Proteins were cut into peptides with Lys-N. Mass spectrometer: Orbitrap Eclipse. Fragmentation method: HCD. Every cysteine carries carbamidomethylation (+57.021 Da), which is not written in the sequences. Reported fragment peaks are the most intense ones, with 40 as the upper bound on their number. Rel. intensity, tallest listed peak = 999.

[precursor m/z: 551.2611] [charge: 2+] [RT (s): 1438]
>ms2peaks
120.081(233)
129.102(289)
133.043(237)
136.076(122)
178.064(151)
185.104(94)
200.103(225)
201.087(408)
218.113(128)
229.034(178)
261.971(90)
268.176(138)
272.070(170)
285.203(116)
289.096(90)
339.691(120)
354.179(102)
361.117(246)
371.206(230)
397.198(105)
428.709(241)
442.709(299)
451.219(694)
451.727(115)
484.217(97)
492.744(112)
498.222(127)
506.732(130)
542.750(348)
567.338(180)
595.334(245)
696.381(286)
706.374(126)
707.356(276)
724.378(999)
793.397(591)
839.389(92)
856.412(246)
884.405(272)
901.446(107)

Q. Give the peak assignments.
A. 724.378 -> b5 | 201.087 -> y2-NH3 | 542.750 -> precursor-NH3++ | 442.709 -> b6++ | 696.381 -> a5 | 707.356 -> b5-NH3 | 884.405 -> b6 | 361.117 -> y3-NH3 | 856.412 -> a6 | 595.334 -> b4 | 133.043 -> C(cam) immonium | 120.081 -> F immonium | 200.103 -> y2-H2O | 567.338 -> a4 | 268.176 -> b2-NH3 | 506.732 -> b7++ | 218.113 -> y2 | 498.222 -> b7-NH3++ | 706.374 -> b5-H2O | 136.076 -> Y immonium | 285.203 -> b2 | 354.179 -> b5-NH3++ | 289.096 -> internal CQ

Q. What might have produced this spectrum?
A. KRYFECQA
Conf.: 99%

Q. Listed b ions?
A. b2, b4, b5, b6 and b7.

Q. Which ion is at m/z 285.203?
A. m/z 285.203 represents b2, namely the first 2 residues (KR), charge 1+.

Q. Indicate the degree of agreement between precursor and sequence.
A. Error in ppm: +0.3 (calculated m/z 551.2609).